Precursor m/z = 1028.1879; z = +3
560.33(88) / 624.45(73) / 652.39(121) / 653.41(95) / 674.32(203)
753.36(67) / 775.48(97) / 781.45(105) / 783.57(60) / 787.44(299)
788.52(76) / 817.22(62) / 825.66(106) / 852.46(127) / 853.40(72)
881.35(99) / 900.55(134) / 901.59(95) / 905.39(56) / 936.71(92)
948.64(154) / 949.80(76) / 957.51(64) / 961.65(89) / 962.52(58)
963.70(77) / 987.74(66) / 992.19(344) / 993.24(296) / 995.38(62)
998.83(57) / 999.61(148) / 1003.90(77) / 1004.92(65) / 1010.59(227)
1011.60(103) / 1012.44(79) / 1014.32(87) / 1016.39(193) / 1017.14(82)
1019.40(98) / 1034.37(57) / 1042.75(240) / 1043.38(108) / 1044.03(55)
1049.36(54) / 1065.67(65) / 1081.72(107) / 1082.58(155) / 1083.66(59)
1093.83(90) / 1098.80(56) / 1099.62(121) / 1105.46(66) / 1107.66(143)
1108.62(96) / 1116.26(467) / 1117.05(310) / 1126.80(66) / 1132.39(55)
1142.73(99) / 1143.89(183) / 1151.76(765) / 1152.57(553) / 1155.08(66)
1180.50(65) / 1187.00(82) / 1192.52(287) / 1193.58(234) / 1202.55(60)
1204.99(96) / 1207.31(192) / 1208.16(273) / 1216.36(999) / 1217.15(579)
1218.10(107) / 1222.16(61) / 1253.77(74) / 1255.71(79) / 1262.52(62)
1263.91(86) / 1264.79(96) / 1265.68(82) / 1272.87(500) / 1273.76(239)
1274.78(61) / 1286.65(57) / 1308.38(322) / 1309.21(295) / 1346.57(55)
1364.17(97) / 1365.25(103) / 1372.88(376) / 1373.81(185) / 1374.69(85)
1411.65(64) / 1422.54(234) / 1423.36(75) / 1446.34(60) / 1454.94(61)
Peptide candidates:
1) (-17.03)-QKVEALEAFTGFETNNKYEILNSLGQR, probability 99%
Mods: cyclisation to pyroglutamate on the N-terminus | Elemental formula: C137H212N36O45 | Calculated monoisotopic mass: 3081.5407 Da | Precursor error: +0.4 ppm | Share of listed intensity explained: 47% | Observed mass: 3081.542 Da | Residues whose order the peaks leave open: Q1-K2, F12-E13, T14-K17, Y18-E19, S23-Q26
Assigned peaks: 560.33 -> y5, 674.32 -> y6, 787.44 -> y7, 900.55 -> y8, 1192.52 -> y10, 825.66 -> y14^2+, 963.70 -> y16^2+, 992.19 -> y17^2+, 1042.75 -> y18^2+, 1116.26 -> y19^2+, 1151.76 -> y20^2+, 1216.36 -> y21^2+, 1272.87 -> y22^2+, 1308.38 -> y23^2+, 1372.88 -> y24^2+, 1422.54 -> y25^2+, 948.64 -> y25^3+, 652.39 -> b6, 781.45 -> b7, 852.46 -> b8, 999.61 -> b9, 1204.99 -> b21^2+, 1454.94 -> b26^2+, 1082.58 -> b10-H2O, 1286.65 -> b12-H2O, 788.52 -> y7 isotope, 853.40 -> b8 isotope, 901.59 -> y8 isotope, 1083.66 -> b10-H2O isotope, 1193.58 -> y10 isotope

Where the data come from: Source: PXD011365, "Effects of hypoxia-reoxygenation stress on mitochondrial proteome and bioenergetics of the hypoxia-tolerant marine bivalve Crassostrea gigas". The sample under study is from Magallana gigas. Conditions of this sample: material: gill mitochondria; extract: phosphoprotein-enriched mitochondrial proteins. Proteins were proteolysed with trypsin. Precursors were fragmented using CID. The fragment scans are low resolution (about ±0.5 m/z).